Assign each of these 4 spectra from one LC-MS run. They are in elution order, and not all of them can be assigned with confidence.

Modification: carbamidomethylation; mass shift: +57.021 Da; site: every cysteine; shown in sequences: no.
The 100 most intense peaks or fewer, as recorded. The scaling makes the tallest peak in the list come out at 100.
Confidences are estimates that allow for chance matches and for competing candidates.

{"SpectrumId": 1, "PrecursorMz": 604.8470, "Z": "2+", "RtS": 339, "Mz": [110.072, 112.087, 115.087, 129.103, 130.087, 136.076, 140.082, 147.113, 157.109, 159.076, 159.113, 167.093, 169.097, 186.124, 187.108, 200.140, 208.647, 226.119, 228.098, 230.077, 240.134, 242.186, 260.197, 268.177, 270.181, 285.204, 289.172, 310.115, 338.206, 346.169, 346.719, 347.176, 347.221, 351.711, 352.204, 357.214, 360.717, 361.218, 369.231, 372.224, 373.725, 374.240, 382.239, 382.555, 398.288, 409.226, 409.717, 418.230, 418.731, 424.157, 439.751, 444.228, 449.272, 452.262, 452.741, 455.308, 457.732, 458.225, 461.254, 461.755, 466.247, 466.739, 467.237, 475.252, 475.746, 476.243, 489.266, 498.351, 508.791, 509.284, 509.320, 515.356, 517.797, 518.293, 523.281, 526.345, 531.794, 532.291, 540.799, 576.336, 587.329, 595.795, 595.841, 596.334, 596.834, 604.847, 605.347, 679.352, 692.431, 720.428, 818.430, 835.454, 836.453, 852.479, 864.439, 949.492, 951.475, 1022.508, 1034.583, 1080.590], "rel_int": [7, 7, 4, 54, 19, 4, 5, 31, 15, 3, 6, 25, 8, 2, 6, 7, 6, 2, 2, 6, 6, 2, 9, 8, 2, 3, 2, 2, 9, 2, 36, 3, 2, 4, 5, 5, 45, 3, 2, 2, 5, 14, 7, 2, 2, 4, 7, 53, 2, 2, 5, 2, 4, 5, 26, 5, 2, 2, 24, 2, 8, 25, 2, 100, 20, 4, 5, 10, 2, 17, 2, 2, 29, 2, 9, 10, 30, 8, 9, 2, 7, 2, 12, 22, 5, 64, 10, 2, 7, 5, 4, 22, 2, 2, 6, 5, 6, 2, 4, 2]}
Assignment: unknown

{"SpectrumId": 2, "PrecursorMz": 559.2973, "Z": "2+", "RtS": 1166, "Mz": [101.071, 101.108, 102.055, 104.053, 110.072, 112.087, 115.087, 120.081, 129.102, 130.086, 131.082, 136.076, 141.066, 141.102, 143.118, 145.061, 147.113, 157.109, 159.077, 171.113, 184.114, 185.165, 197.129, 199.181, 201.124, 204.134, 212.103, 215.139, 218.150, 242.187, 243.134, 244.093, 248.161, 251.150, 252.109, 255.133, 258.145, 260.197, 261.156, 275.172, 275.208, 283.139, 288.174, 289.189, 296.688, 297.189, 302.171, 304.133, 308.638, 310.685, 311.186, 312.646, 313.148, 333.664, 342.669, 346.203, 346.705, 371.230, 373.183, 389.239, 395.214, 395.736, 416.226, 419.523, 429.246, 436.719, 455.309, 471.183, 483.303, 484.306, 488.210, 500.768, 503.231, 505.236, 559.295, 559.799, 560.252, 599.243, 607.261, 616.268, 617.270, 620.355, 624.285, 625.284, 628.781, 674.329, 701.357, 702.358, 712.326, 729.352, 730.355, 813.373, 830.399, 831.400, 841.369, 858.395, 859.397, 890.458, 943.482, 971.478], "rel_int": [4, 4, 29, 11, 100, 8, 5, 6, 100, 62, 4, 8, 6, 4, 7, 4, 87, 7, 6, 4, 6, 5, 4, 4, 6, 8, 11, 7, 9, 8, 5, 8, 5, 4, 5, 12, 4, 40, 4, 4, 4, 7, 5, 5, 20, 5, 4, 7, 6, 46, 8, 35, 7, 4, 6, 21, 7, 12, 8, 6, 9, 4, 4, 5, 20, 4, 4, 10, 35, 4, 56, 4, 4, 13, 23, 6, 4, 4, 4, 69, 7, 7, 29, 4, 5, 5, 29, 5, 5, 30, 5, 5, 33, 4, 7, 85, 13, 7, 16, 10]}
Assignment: RSEDQIELK [0.90]
Matched peaks: 147.113 -> y1, 260.197 -> y2, 389.239 -> y3, 373.183 -> b3, 488.210 -> b4, 616.268 -> b5, 308.638 -> b5^2+, 729.352 -> b6, 858.395 -> b7, 971.478 -> b8, 129.102 -> y1-18, 130.086 -> y1-17, 242.187 -> y2-18, 371.230 -> y3-18, 471.183 -> b4-17, 599.243 -> b5-17, 712.326 -> b6-17, 841.369 -> b7-17, 701.357 -> a6, 830.399 -> a7, 943.482 -> a8, 559.295 -> precursor^2+, 101.071 -> imm. Q, 101.108 -> imm. K, 102.055 -> imm. E, 112.087 -> imm. R-17, 559.799 -> precursor^2+ iso1, 617.270 -> b5 iso1, 702.358 -> a6 iso1, 730.355 -> b6 iso1, 831.400 -> a7 iso1, 859.397 -> b7 iso1

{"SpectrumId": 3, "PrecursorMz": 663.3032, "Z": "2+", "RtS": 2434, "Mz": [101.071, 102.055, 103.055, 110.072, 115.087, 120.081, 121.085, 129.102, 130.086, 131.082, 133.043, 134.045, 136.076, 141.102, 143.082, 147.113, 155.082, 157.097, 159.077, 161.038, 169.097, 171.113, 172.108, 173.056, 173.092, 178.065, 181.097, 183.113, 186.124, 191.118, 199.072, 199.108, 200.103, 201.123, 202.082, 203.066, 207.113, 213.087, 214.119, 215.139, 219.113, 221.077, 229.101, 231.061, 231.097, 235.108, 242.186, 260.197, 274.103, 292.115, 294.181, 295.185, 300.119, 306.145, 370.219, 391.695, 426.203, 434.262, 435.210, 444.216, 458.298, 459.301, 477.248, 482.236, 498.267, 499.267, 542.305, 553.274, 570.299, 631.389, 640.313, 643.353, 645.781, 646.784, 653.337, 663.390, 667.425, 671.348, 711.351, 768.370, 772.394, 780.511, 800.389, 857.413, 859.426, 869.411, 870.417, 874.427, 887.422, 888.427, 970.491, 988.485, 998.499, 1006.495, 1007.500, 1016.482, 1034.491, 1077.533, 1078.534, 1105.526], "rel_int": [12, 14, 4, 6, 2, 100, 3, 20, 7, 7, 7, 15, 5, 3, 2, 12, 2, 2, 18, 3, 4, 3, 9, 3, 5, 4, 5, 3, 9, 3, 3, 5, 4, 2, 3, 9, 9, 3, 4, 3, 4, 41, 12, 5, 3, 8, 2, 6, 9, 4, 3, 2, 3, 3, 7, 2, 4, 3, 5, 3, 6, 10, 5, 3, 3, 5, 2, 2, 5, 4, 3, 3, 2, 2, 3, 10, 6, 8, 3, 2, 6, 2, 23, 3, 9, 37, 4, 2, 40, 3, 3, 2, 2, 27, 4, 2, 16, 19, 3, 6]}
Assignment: unassigned

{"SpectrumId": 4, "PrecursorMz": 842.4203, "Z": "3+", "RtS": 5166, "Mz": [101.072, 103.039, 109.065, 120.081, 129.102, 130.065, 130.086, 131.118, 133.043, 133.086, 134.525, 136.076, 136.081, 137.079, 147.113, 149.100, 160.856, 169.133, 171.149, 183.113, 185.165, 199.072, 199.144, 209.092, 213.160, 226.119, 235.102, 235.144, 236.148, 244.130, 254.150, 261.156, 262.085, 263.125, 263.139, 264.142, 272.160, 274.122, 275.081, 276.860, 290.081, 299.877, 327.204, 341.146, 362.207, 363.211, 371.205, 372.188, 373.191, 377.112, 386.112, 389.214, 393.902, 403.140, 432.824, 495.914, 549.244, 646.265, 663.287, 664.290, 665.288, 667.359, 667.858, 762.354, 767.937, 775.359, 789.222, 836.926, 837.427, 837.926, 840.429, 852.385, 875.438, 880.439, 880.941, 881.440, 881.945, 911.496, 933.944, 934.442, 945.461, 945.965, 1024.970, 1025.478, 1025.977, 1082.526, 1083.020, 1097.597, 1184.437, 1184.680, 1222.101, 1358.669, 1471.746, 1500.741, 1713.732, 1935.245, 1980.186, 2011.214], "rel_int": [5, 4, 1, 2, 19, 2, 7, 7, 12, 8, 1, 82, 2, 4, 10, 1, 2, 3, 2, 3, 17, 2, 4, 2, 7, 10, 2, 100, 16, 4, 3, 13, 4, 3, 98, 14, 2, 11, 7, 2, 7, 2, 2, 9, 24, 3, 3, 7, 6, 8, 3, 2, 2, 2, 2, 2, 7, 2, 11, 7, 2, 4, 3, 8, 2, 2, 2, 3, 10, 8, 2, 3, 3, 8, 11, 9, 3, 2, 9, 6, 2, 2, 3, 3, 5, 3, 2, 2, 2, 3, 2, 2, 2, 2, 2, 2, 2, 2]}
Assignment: not identified

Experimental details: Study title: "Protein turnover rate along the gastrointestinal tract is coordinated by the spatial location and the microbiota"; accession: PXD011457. The biological source of the sample is Mus musculus. The sample: fraction: SAX fraction pH 11. Digested with trypsin. For these spectra the fragmentation method was HCD.